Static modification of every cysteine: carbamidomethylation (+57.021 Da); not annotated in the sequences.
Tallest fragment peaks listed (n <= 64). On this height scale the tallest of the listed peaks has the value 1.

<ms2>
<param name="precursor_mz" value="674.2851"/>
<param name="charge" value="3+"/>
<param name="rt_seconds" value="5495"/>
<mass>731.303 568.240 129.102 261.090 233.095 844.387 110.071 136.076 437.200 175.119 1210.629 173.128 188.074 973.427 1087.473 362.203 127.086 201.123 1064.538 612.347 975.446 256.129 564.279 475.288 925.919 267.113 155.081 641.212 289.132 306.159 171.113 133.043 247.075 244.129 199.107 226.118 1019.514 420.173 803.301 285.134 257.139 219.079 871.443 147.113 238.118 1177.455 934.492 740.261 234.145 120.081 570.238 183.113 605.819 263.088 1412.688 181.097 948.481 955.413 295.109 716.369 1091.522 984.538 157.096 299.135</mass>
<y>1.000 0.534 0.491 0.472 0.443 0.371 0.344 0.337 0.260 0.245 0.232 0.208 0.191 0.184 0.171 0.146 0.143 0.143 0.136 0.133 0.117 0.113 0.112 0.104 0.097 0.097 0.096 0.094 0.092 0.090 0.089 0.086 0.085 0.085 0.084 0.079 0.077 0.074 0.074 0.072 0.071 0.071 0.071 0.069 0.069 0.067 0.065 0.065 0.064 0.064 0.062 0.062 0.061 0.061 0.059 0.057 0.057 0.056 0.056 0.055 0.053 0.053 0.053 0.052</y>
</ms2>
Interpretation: MDKPSNCTNELYMMMR
Certainty: 0.99
Chemical formula: C81H133N23O27S5 | Monoisotopic mass: 2019.8345 Da | Backbone bonds with an ion: 9 of 15 | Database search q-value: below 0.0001 | From protein: Fibroblast growth factor receptor 1 (Fgfr1, P16092) | Position in protein: 719-734
Identified fragments: imm. C(cam) (133.043) | imm. Y (136.076) | y1 (175.119) | a2 (219.079) | b2 (247.075) | y2-NH3 (289.132) | int(PSN) (299.135) | y2 (306.159) | y3-NH3 (420.173) | y3 (437.200) | y4 (568.240) | y5 (731.303) | y6 (844.387) | y7-H2O (955.413) | y7 (973.427) | y8 (1087.473) | b10 (1177.455)

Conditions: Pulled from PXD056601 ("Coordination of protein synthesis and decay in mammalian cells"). Sample species: Mus musculus. The digestion used trypsin. Acquired on Orbitrap Exploris 480 with HCD.